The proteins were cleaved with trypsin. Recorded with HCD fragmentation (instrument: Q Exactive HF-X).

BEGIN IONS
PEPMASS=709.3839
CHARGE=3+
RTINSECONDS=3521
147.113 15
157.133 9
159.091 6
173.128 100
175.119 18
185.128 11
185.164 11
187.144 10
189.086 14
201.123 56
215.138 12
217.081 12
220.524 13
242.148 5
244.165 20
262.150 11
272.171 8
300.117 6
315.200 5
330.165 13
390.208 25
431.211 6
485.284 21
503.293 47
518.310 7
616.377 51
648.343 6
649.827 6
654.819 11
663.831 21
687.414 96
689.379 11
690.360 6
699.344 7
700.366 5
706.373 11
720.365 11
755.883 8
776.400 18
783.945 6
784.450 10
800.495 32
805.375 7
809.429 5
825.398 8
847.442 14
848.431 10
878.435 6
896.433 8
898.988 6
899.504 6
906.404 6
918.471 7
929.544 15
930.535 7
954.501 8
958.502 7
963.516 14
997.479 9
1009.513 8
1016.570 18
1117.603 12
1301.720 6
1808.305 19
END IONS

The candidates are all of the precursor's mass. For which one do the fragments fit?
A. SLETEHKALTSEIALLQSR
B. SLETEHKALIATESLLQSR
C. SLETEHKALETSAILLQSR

Pick A, SLETEHKALTSEIALLQSR. Number of matched b and y ions: 23 for A, 17 for B and 20 for C.

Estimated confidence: 99%
Matched peaks:
173.13  a2
687.41  y6
201.12  b2
616.38  y5
503.29  y4
800.50  y7
390.21  y3
663.83  b12²⁺
485.28  y4-H2O
1016.57  y9
175.12  y1
929.54  y8
963.52  y17²⁺
189.09  internal TS
330.17  b3
215.14  internal LT
217.08  internal SE
1117.60  y10
720.37  b13²⁺
185.13  internal AL
262.15  y2
654.82  b12-H2O²⁺
187.14  internal LT-CO
784.45  y14²⁺ M+1
157.13  internal AL-CO
896.43  b8
755.88  b14²⁺
1009.51  b9
954.50  y17-H2O²⁺
825.40  b7
1301.72  y12
431.21  b4
783.95  y14²⁺
898.99  y16²⁺
878.44  b8-H2O
242.15  internal LQ